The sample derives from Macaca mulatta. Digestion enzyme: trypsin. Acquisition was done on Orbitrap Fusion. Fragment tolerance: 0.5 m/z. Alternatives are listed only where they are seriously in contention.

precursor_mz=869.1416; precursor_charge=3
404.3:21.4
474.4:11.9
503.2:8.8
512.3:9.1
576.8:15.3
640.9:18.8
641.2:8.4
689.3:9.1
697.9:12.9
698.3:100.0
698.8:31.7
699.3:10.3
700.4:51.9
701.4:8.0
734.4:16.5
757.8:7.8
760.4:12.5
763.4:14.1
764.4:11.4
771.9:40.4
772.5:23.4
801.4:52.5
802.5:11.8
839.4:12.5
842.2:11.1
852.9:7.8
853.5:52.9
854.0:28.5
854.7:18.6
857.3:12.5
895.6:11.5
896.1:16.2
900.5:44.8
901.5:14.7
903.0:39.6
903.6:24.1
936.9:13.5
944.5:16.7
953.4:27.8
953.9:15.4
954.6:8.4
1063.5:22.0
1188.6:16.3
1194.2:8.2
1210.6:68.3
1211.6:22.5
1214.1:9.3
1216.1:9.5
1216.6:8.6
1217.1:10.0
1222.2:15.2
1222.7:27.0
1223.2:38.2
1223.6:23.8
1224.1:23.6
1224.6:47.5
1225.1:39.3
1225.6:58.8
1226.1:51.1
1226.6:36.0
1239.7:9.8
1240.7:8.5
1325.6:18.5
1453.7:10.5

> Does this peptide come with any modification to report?
Yes. Modification(s): a TMTpro tag on the N-terminus and a TMTpro tag on K1.

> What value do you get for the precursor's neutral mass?
(m/z − 1.00728) × 3 = 2604.403 Da.

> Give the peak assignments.
474.4: y4; 700.4: y6 +PE; 801.4: y7 +T; 900.5: y8 +V; 1063.5: y9 +Y; 1210.6: y10 +F; 1325.6: y11 +D; 1453.7: y12 +Q; 895.6: b3 +(tmtpro)-K(tmtpro)GT; 512.3: b4 2+ +Q; 576.8: b5 2+ +E; 640.9: b6 2+ +Q; 698.3: b7 2+ +D; 771.9: b8 2+ +F; 853.5: b9 2+ +Y; 903.0: b10 2+ +V; 953.4: b11 2+ +T; 1216.1: b16 2+; 944.5: b11-H2O 2+; 701.4: y6 isotope; 802.5: y7 isotope; 901.5: y8 isotope; 1211.6: y10 isotope

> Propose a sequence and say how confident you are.
(tmtpro)-K(tmtpro)GTQEQDFYVTPETVVR 99%